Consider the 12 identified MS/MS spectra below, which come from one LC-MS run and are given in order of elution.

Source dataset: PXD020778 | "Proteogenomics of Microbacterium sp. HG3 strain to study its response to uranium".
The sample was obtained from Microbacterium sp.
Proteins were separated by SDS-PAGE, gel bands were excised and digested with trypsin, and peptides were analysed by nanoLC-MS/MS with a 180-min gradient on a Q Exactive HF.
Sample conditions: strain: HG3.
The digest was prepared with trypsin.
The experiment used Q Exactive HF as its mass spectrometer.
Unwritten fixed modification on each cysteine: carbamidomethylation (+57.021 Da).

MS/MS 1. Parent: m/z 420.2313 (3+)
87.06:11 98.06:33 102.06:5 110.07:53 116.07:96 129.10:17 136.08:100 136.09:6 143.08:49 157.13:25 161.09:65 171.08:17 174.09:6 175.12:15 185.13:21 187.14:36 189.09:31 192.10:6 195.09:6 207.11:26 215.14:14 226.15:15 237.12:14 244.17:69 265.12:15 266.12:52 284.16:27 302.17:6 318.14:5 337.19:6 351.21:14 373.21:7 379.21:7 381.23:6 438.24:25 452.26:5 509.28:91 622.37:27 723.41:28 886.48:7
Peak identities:
y2 +PK 244.17
y3 +H 381.23
y4 +G 438.24
y5 +A 509.28
y6 +I 622.37
y7 +T 723.41
y8 +Y 886.48
b2 +ST 189.09
b3 +L 302.17
b4 +A 373.21
y1-H2O 129.10
y2-H2O 226.15
b2-H2O 171.08
b3-H2O 284.16
a2 161.09
LA-CO internal 157.13
LA internal 185.13
TL-CO internal 187.14
GH internal 195.09
TL internal 215.14
YT-CO internal 237.12
YT internal 265.12
AGH internal 266.12
IAGH internal 379.21
immonium H 110.07
immonium Y 136.08
Peptide call: STLAYTIAGHPK
Reliability: secure

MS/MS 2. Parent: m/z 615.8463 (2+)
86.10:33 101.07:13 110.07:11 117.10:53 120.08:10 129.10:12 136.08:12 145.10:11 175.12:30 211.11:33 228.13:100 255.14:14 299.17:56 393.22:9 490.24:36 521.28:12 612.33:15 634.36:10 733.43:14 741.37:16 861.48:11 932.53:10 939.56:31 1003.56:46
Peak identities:
y3 +VM(ox)K 393.22
y5 +GA 521.28
y6 +I 634.36
y7 +V 733.43
y9 +GA 861.48
y10 +A 932.53
y11 +A 1003.56
b2 +VQ 228.13
b3 +A 299.17
y1-H2O 129.10
y11-CH4SO 939.56
b2-NH3 211.11
immonium L/I 86.10
immonium Q 101.07
Peptide call: VQAAGAVIGAVM(ox)K
Reliability: secure

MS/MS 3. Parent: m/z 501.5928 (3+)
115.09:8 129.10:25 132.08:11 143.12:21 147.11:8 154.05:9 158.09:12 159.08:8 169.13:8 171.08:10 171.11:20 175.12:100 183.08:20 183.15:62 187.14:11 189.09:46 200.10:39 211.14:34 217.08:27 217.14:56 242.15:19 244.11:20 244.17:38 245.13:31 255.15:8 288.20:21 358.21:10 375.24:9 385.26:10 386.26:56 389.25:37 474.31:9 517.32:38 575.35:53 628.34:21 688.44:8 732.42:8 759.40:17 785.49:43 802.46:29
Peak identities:
y1 +R 175.12
y2 +I 288.20
y3 +T 389.25
y4 +Q 517.32
b2 +ML 245.13
b3 +I 358.21
y1-NH3 158.09
y5-NH3 628.34
a2 217.14
Peptide call: MLIQGEDAQQTIR
Reliability: secure
Looks chimeric with: SEPLTVSIR, charge 2, m/z 501.28; its peaks: b2 217.08, y3 375.24, y4 474.31, y5 575.35, y6 688.44, y7 785.49

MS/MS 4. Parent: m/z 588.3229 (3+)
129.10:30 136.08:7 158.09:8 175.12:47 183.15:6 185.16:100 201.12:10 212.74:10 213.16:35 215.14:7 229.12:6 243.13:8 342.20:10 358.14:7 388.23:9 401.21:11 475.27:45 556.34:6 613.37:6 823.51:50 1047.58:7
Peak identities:
y1 +R 175.12
y3 +PE 401.21
y5 +VL 613.37
y7 +PI 823.51
y9 +SH 1047.58
b2 +VL 213.16
b3 +E 342.20
y1-NH3 158.09
a2 185.16
EV-CO internal 201.12
LE-CO internal 215.14
EV internal 229.12
LE internal 243.13
Peptide call: VLEVM(ox)AGSHPIVLPER
Reliability: probable

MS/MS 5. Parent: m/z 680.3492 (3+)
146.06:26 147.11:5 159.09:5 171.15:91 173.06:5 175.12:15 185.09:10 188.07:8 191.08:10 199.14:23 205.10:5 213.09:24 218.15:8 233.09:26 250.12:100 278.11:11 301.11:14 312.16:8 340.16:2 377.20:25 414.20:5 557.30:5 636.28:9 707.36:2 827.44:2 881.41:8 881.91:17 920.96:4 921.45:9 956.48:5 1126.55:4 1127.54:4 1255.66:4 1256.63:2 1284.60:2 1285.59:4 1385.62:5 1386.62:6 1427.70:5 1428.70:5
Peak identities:
y1 +K 147.11
y2 +A 218.15
y5 +PNQ 557.30
y7 +RN 827.44
y8 +E 956.48
y10 +WL 1255.66
y12 +GD 1427.70
b2 +VV 199.14
a2 171.15
GDQ internal 301.11
GDQL internal 414.20
immonium W 159.09
y12 iso1 1428.70
Peptide call: VVGDQLGDWLERNPNQAK
Reliability: probable

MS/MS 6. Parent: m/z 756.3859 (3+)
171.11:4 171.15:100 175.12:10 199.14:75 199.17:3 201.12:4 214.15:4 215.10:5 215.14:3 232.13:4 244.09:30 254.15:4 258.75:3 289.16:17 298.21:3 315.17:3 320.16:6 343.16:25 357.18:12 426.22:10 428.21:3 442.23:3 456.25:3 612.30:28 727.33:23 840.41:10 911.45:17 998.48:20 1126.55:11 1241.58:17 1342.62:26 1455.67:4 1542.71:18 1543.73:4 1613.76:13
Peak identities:
y1 +R 175.12
y2 +N 289.16
y3 +H 426.22
y4 +W 612.30
y5 +D 727.33
y6 +I 840.41
y7 +A 911.45
y8 +S 998.48
y9 +Q 1126.55
y10 +D 1241.58
y11 +T 1342.62
y12 +L 1455.67
y13 +S 1542.71
y14 +A 1613.76
b2 +VV 199.14
b3 +V 298.21
a2 171.15
SL internal 201.12
VD internal 215.10
LT internal 215.14
DQ internal 244.09
VDQ internal 343.16
DQI internal 357.18
DQIA internal 428.21
VVDQ internal 442.23
VDQI internal 456.25
Peptide call: VVVDQIASLTDQSAIDWHNR
Reliability: secure

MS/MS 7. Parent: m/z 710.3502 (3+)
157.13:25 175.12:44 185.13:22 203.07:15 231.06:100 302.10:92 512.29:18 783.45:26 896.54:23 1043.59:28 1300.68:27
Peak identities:
y1 +R 175.12
y4 +HTV 512.29
y7 +ASI 783.45
y8 +L 896.54
y9 +F 1043.59
y11 +PC 1300.68
b2 +DD 231.06
b3 +A 302.10
a2 203.07
AL-CO internal 157.13
AL internal 185.13
Peptide call: DDAVALEDPCFLASIHTVR
Reliability: probable
Other candidates: DDAVALEDPCFLSALHTVR - outside chance

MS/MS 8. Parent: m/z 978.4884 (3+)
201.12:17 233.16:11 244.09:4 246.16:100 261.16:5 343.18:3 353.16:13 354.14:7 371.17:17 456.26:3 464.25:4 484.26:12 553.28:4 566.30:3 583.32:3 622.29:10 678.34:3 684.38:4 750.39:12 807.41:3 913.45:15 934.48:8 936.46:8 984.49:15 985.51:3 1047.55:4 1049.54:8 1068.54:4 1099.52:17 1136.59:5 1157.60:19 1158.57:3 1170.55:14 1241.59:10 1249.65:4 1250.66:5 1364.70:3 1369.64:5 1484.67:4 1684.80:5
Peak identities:
y2 +AR 246.16
y5 +NFD 622.29
y6 +K 750.39
y7 +Y 913.45
y8 +A 984.49
y9 +D 1099.52
y10 +A 1170.55
y11 +A 1241.59
y12 +Q 1369.64
y13 +D 1484.67
y15 +SL 1684.80
b2 +VT 201.12
b6 684.38
b10 1136.59
b11 +I 1249.65
y3-H2O 343.18
b5-H2O 553.28
DQ internal 244.09
PSW-H2O internal 353.16
SHE internal 354.14
PSW internal 371.17
PSWI internal 484.26
PSWIV internal 583.32
b11 iso1 1250.66
Peptide call: VTPSWIVSHEISLDQAADAYKNFDAR
Reliability: secure

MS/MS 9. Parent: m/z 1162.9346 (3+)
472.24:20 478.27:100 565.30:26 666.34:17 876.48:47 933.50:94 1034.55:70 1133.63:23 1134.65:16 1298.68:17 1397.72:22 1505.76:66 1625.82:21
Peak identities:
y4 478.27
y5 +S 565.30
y6 +T 666.34
y8 +PI 876.48
y9 +G 933.50
y10 +T 1034.55
y11 +V 1133.63
y15 1505.76
b12 1397.72
b14 +LD 1625.82
Peptide call: LAIQCAIDRQEVLDTAALGEGEVTGPITSPAYK
Reliability: probable

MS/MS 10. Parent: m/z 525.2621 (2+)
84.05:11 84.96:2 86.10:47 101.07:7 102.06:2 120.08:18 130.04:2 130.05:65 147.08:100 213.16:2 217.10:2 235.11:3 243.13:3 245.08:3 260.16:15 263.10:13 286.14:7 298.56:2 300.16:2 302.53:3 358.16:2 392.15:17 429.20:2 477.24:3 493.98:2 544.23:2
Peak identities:
y1 +Q 147.08
y2 +L 260.16
b2 +FD 263.10
b3 +E 392.15
y1-NH3 130.05
y2-NH3 243.13
a2 235.11
DE internal 245.08
ADV internal 286.14
IAD internal 300.16
DEIA internal 429.20
immonium E-H2O 84.05
immonium L/I 86.10
immonium Q 101.07
immonium E 102.06
immonium F 120.08
Peptide call: FDEIADVLQ
Reliability: secure

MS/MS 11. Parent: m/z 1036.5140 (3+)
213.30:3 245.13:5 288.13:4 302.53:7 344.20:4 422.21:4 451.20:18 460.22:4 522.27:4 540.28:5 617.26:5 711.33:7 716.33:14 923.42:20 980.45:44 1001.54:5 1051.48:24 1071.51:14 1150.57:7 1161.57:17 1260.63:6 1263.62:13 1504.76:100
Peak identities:
y7 711.33
y9 +PD 923.42
y10 +G 980.45
y11 +A 1051.48
y12 +V 1150.57
y13 +L 1263.62
b5 617.26
b6 +V 716.33
b9 +LNQ 1071.51
y2-NH3 245.13
QPSF internal 460.22
Peptide call: QDPEFVLNQPSFQGASVLVAGPDFGTGSSR
Reliability: probable
Looks chimeric with: YGFTVPFVCGATNLGEALR, charge 2, m/z 1036.52; its peaks: y10 1001.54, y11 1161.57, y12 1260.63, y14 1504.76

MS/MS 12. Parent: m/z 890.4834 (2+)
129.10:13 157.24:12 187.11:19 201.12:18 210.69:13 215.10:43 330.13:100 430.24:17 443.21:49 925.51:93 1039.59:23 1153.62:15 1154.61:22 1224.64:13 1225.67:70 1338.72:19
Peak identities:
y4 430.24
y9 925.51
y11 +DI 1153.62
y12 +A 1224.64
b2 +DV 215.10
b3 +D 330.13
b4 +L 443.21
a2 187.11
y11 iso1 1154.61
Peptide call: DVDLLADIPLAVDGTPR
Reliability: probable